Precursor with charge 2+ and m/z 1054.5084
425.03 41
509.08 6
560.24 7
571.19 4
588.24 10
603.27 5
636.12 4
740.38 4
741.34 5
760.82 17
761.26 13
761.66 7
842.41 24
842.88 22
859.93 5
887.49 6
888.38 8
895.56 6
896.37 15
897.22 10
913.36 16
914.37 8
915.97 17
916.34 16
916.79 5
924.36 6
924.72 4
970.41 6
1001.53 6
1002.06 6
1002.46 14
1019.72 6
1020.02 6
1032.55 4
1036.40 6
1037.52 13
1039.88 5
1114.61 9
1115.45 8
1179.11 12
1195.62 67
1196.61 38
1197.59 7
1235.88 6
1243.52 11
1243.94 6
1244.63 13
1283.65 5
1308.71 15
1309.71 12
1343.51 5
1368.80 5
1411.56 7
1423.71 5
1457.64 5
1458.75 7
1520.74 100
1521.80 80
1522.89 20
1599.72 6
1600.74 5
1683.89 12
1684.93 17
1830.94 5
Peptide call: NYFYPDLPQGYQISQFK
Confidence: 99%
Mass error: -1.3 ppm
Matched intensity: 62%
Backbone bonds with an ion: 8 of 16
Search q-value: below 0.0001
Stretches of unproven order: N1-Y2, P8-Q9, G10-I13, S14-K17
Ions assigned:
970.41,y8+
1195.62,y10+
1308.71,y11+
1423.71,y12+
1520.74,y13+
760.82,y13++
1683.89,y14+
842.41,y14++
1830.94,y15+
915.97,y15++
425.03,b3+
588.24,b4+
913.36,b7+
1599.72,b13+
571.19,b4-NH3+
896.37,b7-NH3+
560.24,a4+
1458.75,a12+
897.22,b7-NH3+ isotope
914.37,b7+ isotope
1196.61,y10+ isotope
1309.71,y11+ isotope
1521.80,y13+ isotope
1600.74,b13+ isotope

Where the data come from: Material from Rhizobium cf. leguminosarum was analysed. The sample: material: whole cell lysate; treatment: sulfoquinovose. Digestion was done with trypsin. Instrument used: LTQ Orbitrap Elite. Fragmentation used: CID. Fragments were measured at unit resolution, so match them within 0.5 m/z.